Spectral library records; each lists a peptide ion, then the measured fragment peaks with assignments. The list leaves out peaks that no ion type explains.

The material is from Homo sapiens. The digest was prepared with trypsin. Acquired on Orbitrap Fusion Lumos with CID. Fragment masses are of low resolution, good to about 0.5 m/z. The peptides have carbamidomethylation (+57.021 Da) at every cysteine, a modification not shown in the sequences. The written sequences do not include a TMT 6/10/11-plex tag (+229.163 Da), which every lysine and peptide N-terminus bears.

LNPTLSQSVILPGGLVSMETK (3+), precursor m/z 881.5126
376.3 ... 187 y1
477.3 ... 180 y2
536.0 ... 89 b8(2+)
585.5 ... 135 b9(2+)
606.4 ... 268 y3
624.5 ... 450 y10(2+)
642.1 ... 999 b10(2+)
698.6 ... 558 b11(2+)
737.5 ... 284 y4 or y12(2+)
768.5 ... 212 b5
806.4 ... 82 y5-18
824.4 ... 322 y5
825.5 ... 139 y5 13C
860.9 ... 331 b15(2+)
910.3 ... 339 b16(2+)
923.6 ... 142 y6
953.8 ... 135 b17(2+)
1010.3 ... 136 b18-18(2+)
1083.9 ... 100 b19(2+)
1134.5 ... 290 b20(2+)
1169.7 ... 172 b9
1170.6 ... 119 b9 13C
1229.7 ... 126 y10-18
1247.7 ... 595 y10
1248.6 ... 379 y10 13C
1282.7 ... 249 b10
1283.8 ... 194 b10 13C
1395.8 ... 618 b11
1396.8 ... 365 b11 13C
Match probability: 99%

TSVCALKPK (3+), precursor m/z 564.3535
331.2 ... 88 b1
376.3 ... 131 y1
472.4 ... 78 y4(2+)
473.4 ... 637 y2
474.3 ... 92 y2 13C
507.7 ... 153 y5(2+)
558.5 ... 266 parent-18(3+)
587.9 ... 169 y6(2+)
609.9 ... 999 b7(2+)
681.0 ... 187 y8(2+)
748.5 ... 141 b5
861.6 ... 107 b6
Match probability: 99%

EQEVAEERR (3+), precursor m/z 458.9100
166.1 ... 430 y2(2+)
175.2 ... 216 y1
230.7 ... 416 y3(2+)
314.2 ... 63 y2-17
331.1 ... 197 y5(2+) or y2
359.2 ... 82 b1
380.4 ... 999 y6(2+)
443.3 ... 126 y3-17
444.7 ... 107 y7(2+)
453.0 ... 213 parent-18(3+)
487.3 ... 191 b2
508.9 ... 73 y8(2+)
572.3 ... 138 y4-17
588.4 ... 79 a3
589.3 ... 87 y4
600.7 ... 547 b8(2+)
616.3 ... 937 b3
617.3 ... 157 b3 13C
643.3 ... 308 y5-17
644.3 ... 56 y5-17 13C
660.4 ... 97 y5
715.4 ... 175 b4
786.5 ... 80 b5
915.5 ... 253 b6
916.5 ... 77 b6 13C
1044.5 ... 303 b7
1045.5 ... 54 b7 13C
Match probability: 99%

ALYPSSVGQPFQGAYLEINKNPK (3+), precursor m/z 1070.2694
414.3 ... 220 b2
473.3 ... 174 y2
577.3 ... 688 b3
578.3 ... 134 b3 13C
586.6 ... 97 y6(2+)
781.8 ... 101 b13(2+) or y17-18(3+)
789.2 ... 201 y9(2+)
848.5 ... 82 b6
878.3 ... 96 y20(3+)
917.0 ... 96 y12(2+)
944.7 ... 157 y4
947.6 ... 228 b7
948.5 ... 112 b7 13C
1039.3 ... 999 y14(2+)
1058.7 ... 180 y5
1171.8 ... 218 y6
1224.9 ... 123 y18(2+)
1300.9 ... 130 y7
1311.7 ... 233 b20(2+)
1316.7 ... 261 y20(2+)
1369.0 ... 452 b21(2+)
1398.6 ... 316 y21(2+)
1455.2 ... 232 y22(2+)
Match probability: 99%